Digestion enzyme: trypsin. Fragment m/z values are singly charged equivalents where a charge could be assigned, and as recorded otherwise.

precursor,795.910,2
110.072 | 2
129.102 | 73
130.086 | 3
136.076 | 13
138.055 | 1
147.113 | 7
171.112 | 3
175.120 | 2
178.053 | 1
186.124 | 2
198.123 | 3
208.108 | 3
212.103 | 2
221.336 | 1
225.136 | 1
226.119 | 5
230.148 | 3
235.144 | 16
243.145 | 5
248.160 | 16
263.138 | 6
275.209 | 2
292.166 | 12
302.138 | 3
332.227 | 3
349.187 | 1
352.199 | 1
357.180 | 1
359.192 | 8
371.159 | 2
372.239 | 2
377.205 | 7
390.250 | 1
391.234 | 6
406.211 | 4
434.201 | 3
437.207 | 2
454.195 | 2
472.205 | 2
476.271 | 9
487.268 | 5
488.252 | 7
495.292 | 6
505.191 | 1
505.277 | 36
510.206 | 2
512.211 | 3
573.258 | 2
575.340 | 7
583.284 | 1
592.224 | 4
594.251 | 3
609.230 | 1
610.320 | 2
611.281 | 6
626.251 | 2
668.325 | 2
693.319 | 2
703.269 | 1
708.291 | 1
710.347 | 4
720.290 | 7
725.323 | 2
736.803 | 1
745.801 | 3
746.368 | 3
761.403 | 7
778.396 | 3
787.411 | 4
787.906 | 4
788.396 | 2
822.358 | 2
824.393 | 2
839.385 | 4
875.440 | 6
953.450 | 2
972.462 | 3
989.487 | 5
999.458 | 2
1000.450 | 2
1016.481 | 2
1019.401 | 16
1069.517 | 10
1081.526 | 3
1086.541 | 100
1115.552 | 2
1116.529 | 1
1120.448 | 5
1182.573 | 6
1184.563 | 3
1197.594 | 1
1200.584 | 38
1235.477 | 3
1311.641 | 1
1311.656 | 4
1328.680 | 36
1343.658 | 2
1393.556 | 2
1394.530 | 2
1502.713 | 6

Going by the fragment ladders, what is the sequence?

The neutral mass is 1589.805 Da for the 2+ precursor at m/z 795.910.

Start at 19.018 (water plus a proton) and follow the y series from the C-terminus:
y1 147.113: +128.095 = K
y2 248.160: +101.047 = T
y3 377.205: +129.045 = E
y4 476.271: +99.066 = V
y5 575.340: +99.069 = V
y 761.403: +186.063 = possibly W, or A + D, or E + G
y 875.440: +114.037 = N
y 989.487: +114.047 = N
y 1086.541: +97.054 = P
y 1200.584: +114.043 = N
y 1328.680: +128.096 = K
Difference between MH+ and the last y ion: 262.13 = possibly V + Y

b ladder as read from the N-terminus, with a proton (1.007) as the base:
b2 263.138: +262.131 = possibly V + Y
b3 391.234: +128.096 = K
b4 505.277: +114.043 = N
b 1016.481: +511.204 = an unassigned stretch
b 1115.552: +99.071 = V
b 1343.658: +228.106 = possibly D + L/I, or E + V, or M + P
MH+ minus water minus the last b ion: 229.14 = possibly K + T

These singly charged ions give only part of the sequence: [262.131 Da]KNPNN[186.063 Da]VVETK.

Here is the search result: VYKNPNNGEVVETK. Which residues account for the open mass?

VY accounts for the 262.131 gap (calc. 262.132).
GE accounts for the 186.063 gap (calc. 186.064).
Its calculated mass is 1589.805 Da, and the precursor gives 1589.805.

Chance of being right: 99%
Peaks accounted for: 129.102: y1-H2O | 130.086: y1-NH3 | 136.076: Y immonium | 147.113: y1 | 212.103: internal NP | 230.148: y2-H2O | 235.144: a2 | 243.145: internal KN | 248.160: y2 | 263.138: b2 | 292.166: internal YK | 359.192: y3-H2O | 377.205: y3 | 391.234: b3 | 406.211: internal YKN | 476.271: y4 | 487.268: b4-H2O | 488.252: b4-NH3 | 505.277: b4 | 512.211: internal PNNGE | 575.340: y5 | 611.281: internal PNNGEV | 746.368: y13 2+ | 761.403: y7 | 875.440: y8 | 972.462: y9-NH3 | 989.487: y9 | 999.458: b9-NH3 | 1016.481: b9 | 1069.517: y10-NH3 | 1086.541: y10 | 1115.552: b10 | 1182.573: y11-H2O | 1197.594: b11-NH3 | 1200.584: y11 | 1311.656: y12-NH3 | 1328.680: y12 | 1343.658: b12